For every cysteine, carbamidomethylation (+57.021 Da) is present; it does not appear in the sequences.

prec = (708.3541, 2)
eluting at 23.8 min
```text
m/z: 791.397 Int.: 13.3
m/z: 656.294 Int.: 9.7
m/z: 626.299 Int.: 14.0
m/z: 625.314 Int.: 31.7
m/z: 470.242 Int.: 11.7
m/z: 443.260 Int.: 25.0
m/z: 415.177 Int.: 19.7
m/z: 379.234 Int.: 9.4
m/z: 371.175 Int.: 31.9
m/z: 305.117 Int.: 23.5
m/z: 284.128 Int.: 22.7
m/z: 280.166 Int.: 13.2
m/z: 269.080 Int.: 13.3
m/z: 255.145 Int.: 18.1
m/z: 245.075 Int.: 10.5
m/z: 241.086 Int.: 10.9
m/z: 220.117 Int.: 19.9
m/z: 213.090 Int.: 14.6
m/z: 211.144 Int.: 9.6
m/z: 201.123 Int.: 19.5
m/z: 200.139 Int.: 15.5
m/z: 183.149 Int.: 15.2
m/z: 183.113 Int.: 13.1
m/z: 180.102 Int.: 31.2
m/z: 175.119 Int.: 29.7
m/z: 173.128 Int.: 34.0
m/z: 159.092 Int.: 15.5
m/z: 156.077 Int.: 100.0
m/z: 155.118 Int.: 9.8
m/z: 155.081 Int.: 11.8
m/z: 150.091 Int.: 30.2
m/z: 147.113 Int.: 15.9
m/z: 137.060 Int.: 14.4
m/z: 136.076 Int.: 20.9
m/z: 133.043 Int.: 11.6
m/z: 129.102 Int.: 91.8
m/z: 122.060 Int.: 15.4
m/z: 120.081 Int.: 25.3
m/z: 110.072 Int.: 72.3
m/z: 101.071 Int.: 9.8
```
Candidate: KATVDEFPLCVH
Certainty: 85%
Precursor mass error: +1.5 ppm | Share of listed intensity explained: 39% | Cleavages seen: 5 of 11 | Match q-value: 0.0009 | Taxon: Saccharomyces cerevisiae | Neutral mass: 1414.694 Da | Order not shown by the fragments: K1-A2, T3-F7, P8-L9
Interpreted peaks: imm H (110.072) | imm F (120.081) | imm C(cam) (133.043) | y1 (156.077) | b2-NH3 (183.113) | b2 (200.139) | y2 (255.145) | PLC internal (371.175) | y3 (415.177) | PLCV internal (470.242) | y5 (625.314) | b7 (791.397)

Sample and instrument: Taxonomy: Saccharomyces cerevisiae. Sample details: strain: BY4741; material: anti-HA immunoprecipitate of cell lysate; genotype: rub1 deletion expressing HA-tagged P. falciparum NEDD8; treatment: anti-HA immunoprecipitation; medium: YPD; extract: in-gel tryptic digest. Digest: trypsin. How were the spectra acquired? On Q Exactive HF, using HCD.